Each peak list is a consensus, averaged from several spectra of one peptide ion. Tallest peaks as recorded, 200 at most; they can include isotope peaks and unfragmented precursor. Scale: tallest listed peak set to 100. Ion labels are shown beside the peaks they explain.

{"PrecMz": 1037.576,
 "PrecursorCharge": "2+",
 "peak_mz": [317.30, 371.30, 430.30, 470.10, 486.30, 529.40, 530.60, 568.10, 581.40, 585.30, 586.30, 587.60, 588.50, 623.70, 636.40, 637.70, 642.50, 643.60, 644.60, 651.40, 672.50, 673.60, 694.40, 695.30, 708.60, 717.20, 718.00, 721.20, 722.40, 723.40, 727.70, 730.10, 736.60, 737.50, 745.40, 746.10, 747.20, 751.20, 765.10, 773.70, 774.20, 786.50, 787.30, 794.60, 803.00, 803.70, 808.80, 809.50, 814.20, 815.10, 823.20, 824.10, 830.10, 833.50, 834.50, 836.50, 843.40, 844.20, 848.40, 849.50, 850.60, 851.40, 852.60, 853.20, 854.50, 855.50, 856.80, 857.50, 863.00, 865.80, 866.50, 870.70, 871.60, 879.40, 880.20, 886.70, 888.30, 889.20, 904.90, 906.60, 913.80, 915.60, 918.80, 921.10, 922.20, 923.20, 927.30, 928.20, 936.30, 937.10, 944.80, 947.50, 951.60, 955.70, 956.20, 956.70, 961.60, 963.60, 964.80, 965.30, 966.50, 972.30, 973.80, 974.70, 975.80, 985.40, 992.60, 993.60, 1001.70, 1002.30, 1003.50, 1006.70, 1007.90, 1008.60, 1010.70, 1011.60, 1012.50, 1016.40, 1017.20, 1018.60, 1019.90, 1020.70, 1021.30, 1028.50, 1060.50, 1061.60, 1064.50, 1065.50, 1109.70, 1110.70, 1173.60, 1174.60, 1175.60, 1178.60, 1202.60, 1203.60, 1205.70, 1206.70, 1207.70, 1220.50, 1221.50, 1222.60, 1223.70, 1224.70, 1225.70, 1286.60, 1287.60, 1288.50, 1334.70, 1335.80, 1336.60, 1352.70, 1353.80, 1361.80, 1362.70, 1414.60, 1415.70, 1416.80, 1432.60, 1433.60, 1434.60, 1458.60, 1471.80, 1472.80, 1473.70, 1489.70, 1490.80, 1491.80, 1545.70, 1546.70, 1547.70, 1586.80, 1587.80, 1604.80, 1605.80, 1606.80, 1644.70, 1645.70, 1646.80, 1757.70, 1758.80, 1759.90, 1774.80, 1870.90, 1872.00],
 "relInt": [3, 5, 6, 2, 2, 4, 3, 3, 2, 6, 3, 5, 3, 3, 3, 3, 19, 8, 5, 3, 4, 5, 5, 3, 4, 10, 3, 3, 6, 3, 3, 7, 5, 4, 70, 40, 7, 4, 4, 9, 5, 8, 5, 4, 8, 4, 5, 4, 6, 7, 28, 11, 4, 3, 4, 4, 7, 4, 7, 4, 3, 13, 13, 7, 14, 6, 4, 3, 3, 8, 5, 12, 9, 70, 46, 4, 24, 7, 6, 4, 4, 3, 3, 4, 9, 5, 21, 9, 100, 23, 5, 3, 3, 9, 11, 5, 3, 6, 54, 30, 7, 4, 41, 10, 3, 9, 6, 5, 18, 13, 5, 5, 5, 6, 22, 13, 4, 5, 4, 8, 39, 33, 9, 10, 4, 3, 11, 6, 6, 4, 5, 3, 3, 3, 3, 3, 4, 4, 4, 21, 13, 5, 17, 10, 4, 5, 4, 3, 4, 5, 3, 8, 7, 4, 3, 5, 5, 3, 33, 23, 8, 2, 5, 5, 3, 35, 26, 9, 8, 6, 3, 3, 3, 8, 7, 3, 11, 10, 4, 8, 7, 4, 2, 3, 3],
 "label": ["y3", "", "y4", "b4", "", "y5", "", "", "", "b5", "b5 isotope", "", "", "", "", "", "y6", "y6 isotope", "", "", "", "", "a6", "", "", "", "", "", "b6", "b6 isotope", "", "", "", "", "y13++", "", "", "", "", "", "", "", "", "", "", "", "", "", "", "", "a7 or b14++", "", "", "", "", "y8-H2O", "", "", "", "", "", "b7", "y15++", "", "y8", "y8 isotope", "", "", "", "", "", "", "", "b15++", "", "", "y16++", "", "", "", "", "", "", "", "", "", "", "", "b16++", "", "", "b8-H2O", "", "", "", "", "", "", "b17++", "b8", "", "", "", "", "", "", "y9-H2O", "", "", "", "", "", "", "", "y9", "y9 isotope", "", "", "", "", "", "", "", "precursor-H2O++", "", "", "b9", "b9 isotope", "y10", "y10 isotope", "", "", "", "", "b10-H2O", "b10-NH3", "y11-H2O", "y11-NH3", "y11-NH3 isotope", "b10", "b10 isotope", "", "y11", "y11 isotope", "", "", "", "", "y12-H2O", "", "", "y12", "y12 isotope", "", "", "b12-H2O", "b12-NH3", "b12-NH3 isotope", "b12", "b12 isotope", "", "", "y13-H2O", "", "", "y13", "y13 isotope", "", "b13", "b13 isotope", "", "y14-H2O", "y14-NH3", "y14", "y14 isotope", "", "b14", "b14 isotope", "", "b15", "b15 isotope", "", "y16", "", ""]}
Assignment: WLAVDHENVRPDIVLLGK (99%)
Mods: none | Molecular formula: C95H152N26O26 | Calculated mass: 2073.1371 Da | Share of listed intensity explained: 51% | Cleavages seen: 15 of 17 | From protein: Ornithine aminotransferase, mitochondrial (Oat, P04182) | Location: 275-292 | Taxon: Rattus norvegicus | Order not fixed by the main ion series: W1-L2, P11-D12

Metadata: Organism: Rattus norvegicus. The experiment used CID for fragmentation. Fragment m/z values are accurate only to about 0.5.